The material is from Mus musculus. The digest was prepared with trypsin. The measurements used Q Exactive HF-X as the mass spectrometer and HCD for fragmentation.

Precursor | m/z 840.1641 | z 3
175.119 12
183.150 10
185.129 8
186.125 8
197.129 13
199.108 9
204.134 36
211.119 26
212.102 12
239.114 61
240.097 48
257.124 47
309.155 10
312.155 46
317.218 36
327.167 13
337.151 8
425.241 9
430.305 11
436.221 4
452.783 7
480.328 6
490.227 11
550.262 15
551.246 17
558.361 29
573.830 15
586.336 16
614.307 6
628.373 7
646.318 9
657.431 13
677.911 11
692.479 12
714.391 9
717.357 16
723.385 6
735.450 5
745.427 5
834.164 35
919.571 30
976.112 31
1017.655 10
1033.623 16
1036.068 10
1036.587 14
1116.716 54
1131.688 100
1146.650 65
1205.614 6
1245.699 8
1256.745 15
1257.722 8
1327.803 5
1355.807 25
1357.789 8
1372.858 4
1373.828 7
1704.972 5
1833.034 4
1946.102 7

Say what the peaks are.
185.129 AI internal | 186.125 y2-H2O | 197.129 PV internal | 199.108 PT internal | 204.134 y2 | 239.114 b2-H2O | 240.097 b2-NH3 | 257.124 b2 | 309.155 PTQ-H2O internal | 312.155 PVD internal | 317.218 y3 | 327.167 PTQ internal | 337.151 b3-NH3 | 425.241 PVDI internal | 430.305 y4 | 436.221 b4-NH3 | 480.328 IPLR internal | 490.227 PTQY internal | 550.262 b5-H2O | 551.246 b5-NH3 | 558.361 y6 | 573.830 y11 2+ | 628.373 b11-H2O 2+ | 646.318 PTQYVG internal | 657.431 y7 | 677.911 b12-H2O 2+ | 692.479 PLRLLV internal | 735.450 b13 2+ | 834.164 precursor-H2O 3+ | 919.571 y17 2+ | 976.112 y18 2+ | 1033.623 y19 2+ | 1036.587 b19-NH3 2+ | 1131.688 y21 2+ | 1146.650 y11 | 1256.745 b11-NH3 | 1355.807 b12-NH3

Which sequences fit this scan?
{"QQPVDIPLRLLVPTQYVGAIIGK": "secure"}

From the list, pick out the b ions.
b2 and b13.